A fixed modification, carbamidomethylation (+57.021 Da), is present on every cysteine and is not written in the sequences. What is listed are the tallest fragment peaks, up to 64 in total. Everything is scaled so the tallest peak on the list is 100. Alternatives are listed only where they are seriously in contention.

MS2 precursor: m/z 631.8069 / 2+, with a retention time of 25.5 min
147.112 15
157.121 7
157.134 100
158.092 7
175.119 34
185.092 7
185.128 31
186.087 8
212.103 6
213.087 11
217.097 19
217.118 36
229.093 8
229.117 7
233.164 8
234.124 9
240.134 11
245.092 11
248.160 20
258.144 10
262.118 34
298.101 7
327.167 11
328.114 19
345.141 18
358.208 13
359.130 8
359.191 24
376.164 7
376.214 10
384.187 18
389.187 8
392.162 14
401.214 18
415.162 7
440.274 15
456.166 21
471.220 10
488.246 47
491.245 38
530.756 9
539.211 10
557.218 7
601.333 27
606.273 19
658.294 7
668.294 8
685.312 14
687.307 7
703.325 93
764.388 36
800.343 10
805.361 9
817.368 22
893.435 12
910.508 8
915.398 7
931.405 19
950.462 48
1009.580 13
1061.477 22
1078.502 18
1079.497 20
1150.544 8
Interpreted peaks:
147.11,y1
248.16,y2
376.21,y3
491.25,y4
606.27,y5
703.33,y6
817.37,y7
931.41,y8
185.13,b2
358.21,y3-H2O
359.19,y3-NH3
685.31,y6-H2O
800.34,y7-NH3
157.13,a2
328.11,int PDD
345.14,int DQT
376.16,int FNN
557.22,int PDDQT
Peptide matches:
  AIFNNPDDQTK | very high, 99%
Modifications: none
Molecular formula: C54H83N15O20
Mass error: +4.2 ppm
Explained intensity: 41%
Bond coverage: 9 of 10
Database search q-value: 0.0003
Protein: NADH-cytochrome b5 reductase (MMYC01_202875, A0A175W9F5)
Organism: Madurella mycetomatis
Residues the ladder does not order: A1-I2

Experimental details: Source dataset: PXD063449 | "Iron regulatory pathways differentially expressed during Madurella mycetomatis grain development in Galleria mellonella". The sample was obtained from Madurella mycetomatis. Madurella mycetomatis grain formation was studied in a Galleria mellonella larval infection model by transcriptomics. The sample: strain: MM55; material: mycelia; treatment: iron limitation; time: 7 days; medium: iron-deplete yeast nitrogen base with glucose and glutamine, pH 6.5; extract: SDS lysate, FASP tryptic digest. For digestion, trypsin was used. Fragmentation by HCD; spectra measured on Q Exactive.